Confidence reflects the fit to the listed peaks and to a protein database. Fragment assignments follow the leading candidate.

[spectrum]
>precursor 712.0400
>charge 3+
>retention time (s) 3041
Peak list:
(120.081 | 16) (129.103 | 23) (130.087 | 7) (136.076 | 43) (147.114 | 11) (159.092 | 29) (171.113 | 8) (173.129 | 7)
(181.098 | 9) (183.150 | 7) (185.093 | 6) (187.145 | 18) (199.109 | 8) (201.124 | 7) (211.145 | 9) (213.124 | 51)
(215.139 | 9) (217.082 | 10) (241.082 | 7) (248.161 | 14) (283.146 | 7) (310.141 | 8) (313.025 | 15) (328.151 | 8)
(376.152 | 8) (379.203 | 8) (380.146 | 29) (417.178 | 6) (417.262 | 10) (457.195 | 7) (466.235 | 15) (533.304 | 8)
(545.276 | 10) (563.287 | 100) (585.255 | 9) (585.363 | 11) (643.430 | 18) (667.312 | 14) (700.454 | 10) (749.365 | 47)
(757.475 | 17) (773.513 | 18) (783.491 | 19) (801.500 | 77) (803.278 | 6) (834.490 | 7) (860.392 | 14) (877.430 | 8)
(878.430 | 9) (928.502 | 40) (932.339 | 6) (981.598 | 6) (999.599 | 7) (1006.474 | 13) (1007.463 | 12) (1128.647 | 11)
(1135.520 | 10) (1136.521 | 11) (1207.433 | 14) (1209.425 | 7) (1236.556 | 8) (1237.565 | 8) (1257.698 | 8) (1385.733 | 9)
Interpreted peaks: 147.114 -> y1 +K, 248.161 -> y2 +T, 379.203 -> y3 +M, 466.235 -> y4 +S, 563.287 -> y5 +P, 749.365 -> y6 +W, 877.430 -> y7 +Q, 1006.474 -> y8 +E, 1135.520 -> y9 +E, 1236.556 -> y10 +T, 667.312 -> y11^2 +P, 417.262 -> b3 +IFR, 643.430 -> b5 +LL, 700.454 -> b6 +G, 801.500 -> b7 +T, 999.599 -> b9 +PT, 1128.647 -> b10 +E, 1257.698 -> b11 +E, 1385.733 -> b12 +Q, 129.103 -> y1-H2O, 130.087 -> y1-NH3, 181.098 -> y3-H2O^2, 545.276 -> y5-H2O, 860.392 -> y7-NH3, 783.491 -> b7-H2O, 981.598 -> b9-H2O, 171.113 -> int LG, 185.093 -> int PS, 199.109 -> int TP, 310.141 -> int PTE-H2O, 328.151 -> int PTE, 457.195 -> int PTEE, 585.255 -> int PTEEQ, 120.081 -> imm F, 159.092 -> imm W, 1136.521 -> y9+i, 1237.565 -> y10+i
Putative IDs:
1. IFRLLGTPTEEQWPSMTK 0.99
Mods: none; Error: +2.5 ppm; Protein match: Cyclin-dependent kinase 5 (CDK5, Q00535); Position in protein: 215-232; Organism: Homo sapiens; Measured neutral mass: 2133.098 Da

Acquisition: This sample is of Homo sapiens origin. Protein digestion was performed with trypsin. The fragments were produced by HCD.